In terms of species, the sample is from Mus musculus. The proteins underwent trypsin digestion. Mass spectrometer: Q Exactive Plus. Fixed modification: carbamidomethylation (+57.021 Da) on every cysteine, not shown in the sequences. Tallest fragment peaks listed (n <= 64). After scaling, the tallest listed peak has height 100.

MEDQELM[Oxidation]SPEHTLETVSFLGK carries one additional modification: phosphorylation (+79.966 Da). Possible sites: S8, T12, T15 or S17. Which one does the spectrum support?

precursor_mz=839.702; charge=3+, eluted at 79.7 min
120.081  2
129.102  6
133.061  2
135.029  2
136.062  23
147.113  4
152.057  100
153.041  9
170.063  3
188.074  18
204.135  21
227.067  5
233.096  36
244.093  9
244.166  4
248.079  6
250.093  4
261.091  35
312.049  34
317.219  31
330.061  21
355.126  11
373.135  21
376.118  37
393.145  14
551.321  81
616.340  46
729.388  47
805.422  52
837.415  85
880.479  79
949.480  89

MEDQELM[Oxidation]S[Phospho]PEHTLETVSFLGK, with S8 as the site. The evidence from y11²⁺ at 616.340 and y13²⁺ at 729.388 fits S8 and not T12. Evidence: y11²⁺ at 616.340, y13²⁺ at 729.388 and y8 at 880.479. Fits S8. Does not fit T15. ion(s): y5 at 551.321, y13²⁺ at 729.388 and y8 at 880.479 | fits: S8 | does not fit: S17.

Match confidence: 0.99
Fragment annotation: 120.081 (imm. F) | 129.102 (y1-H2O) | 147.113 (y1) | 204.135 (y2) | 233.096 (a2) | 244.093 (internal DQ) | 261.091 (b2) | 317.219 (y3) | 355.126 (internal EDQ-H2O) | 373.135 (internal EDQ) | 376.118 (b3) | 551.321 (y5) | 616.340 (y11²⁺) | 729.388 (y13²⁺) | 837.415 (y15-H3PO4²⁺) | 880.479 (y8)